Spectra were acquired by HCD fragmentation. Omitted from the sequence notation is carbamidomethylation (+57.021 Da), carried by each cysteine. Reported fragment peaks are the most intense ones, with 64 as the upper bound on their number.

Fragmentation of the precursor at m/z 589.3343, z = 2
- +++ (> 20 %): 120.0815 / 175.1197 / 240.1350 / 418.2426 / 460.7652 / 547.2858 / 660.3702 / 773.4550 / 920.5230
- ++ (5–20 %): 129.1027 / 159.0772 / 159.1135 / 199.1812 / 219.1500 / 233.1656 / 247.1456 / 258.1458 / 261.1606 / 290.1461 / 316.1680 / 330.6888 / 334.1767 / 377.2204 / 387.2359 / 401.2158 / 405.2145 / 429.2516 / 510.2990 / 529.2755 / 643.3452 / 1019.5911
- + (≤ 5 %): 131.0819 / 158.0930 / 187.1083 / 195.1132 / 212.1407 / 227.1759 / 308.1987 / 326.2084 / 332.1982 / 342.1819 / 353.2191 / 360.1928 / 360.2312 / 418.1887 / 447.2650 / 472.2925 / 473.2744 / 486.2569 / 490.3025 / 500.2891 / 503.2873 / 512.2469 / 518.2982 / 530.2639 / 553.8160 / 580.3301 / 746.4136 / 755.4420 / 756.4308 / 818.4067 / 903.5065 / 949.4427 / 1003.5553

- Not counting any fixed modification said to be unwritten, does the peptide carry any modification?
  Nope.

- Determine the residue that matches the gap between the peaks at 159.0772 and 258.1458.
  The gap equals 99.0686 and corresponds to valine (V), which has a residue mass of 99.0684.

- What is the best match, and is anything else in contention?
  ASVFLLEKDR [secure, 99%]

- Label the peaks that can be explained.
  175.12: y1 | 290.15: y2 | 418.24: y3 | 547.29: y4 | 660.37: y5 | 330.69: y5^2 | 773.46: y6 | 920.52: y7 | 460.77: y7^2 | 1019.59: y8 | 510.30: y8^2 | 553.82: y9^2 | 159.08: b2 | 258.15: b3 | 405.21: b4 | 518.30: b5 | 1003.56: b9 | 158.09: y1-NH3 | 401.22: y3-NH3 | 529.28: y4-H2O | 530.26: y4-NH3 | 643.35: y5-NH3 | 755.44: y6-H2O | 756.43: y6-NH3 | 240.14: b3-H2O | 500.29: b5-H2O | 131.08: a2 | 377.22: a4 | 490.30: a5 | 580.33: precursor-H2O^2 | 159.11: internal SV-CO | 187.11: internal SV | 199.18: internal LL-CO | 219.15: internal VF-CO | 227.18: internal LL | 233.17: internal FL-CO | 247.15: internal VF | 261.16: internal FL | 316.17: internal SVF-H2O | 334.18: internal SVF | 360.23: internal VFL | 447.27: internal SVFL | 486.26: internal LEKD | 503.29: internal FLLE | 120.08: immonium F

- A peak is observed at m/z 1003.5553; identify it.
  The peak at m/z 1003.5553 comes from b9, that is, the first 9 residues (ASVFLLEKD), charge 1+.